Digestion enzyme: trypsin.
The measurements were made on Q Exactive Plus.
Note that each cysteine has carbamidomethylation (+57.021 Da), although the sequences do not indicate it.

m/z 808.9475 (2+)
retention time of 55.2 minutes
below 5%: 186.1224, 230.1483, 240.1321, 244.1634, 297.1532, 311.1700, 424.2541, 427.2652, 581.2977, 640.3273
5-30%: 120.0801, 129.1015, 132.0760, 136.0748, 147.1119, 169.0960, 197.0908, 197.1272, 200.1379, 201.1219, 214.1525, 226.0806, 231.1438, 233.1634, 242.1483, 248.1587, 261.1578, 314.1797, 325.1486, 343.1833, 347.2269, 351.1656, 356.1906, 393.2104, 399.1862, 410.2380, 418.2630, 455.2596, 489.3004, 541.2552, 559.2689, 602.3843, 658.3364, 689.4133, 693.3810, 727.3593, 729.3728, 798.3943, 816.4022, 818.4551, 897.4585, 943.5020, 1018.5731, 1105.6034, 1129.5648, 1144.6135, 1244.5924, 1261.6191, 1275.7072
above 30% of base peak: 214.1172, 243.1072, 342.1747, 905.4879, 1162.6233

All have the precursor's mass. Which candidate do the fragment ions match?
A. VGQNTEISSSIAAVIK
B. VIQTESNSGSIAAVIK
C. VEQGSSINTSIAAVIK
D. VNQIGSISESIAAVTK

The answer is D.

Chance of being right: 99%
Peak identities: y1-H2O (129.10), y1 (147.11), a2 (186.12), b2-NH3 (197.09), SI internal (201.12), b2 (214.12), QI-CO internal (214.15), y2-H2O (230.15), QI internal (242.15), NQ internal (243.11), y2 (248.16), a3 (314.18), b3-NH3 (325.15), b3 (342.17), y3 (347.23), NQI internal (356.19), y4 (418.26), a4 (427.27), b4 (455.26), y5 (489.30), b6-H2O (581.30), y6 (602.38), y7 (689.41), y14-H2O++ (693.38), y8 (818.46), y9 (905.49), y10 (1018.57), y11 (1105.60), y12-H2O (1144.61), y12 (1162.62), y13 (1275.71)
Another precursor seems to contribute: FLLDGETIAPESTPK/2 at m/z 809.42, with y2 (244.16), b2 (261.16), y6 (658.34), y7 (729.37), y9 (943.50), y11 (1129.56), y12 (1244.59)